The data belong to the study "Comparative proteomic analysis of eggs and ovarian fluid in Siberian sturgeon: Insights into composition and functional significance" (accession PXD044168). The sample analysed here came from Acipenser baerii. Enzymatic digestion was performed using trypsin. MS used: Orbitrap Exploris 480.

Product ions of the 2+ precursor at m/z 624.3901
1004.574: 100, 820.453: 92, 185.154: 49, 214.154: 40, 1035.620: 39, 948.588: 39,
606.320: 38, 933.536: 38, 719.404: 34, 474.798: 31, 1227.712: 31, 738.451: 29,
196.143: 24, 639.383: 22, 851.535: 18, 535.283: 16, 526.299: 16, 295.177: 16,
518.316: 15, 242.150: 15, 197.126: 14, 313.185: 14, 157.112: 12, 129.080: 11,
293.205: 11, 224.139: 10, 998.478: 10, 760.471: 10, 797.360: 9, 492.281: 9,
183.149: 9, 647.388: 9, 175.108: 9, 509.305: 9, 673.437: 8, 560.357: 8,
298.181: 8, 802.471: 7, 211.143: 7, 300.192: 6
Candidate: VLSPLVLHIEK (99%)
Modifications: none; Observed mass: 1246.766 Da
Peak labels: {"526.299": "y4+", "639.383": "y5+", "738.451": "y6+", "851.535": "y7+", "948.588": "y8+", "474.798": "y8++", "1035.620": "y9+", "518.316": "y9++", "300.192": "b3+", "509.305": "y9-H2O++", "560.357": "int. PLVLH", "673.437": "int. PLVLHI"}
Likely interfering peptide: QIAITLAATSTR [z=2] - b2+ 242.150, b3+ 313.185, y5+ 535.283, y6+ 606.320, y7+ 719.404, y8+ 820.453, y9+ 933.536, y10+ 1004.574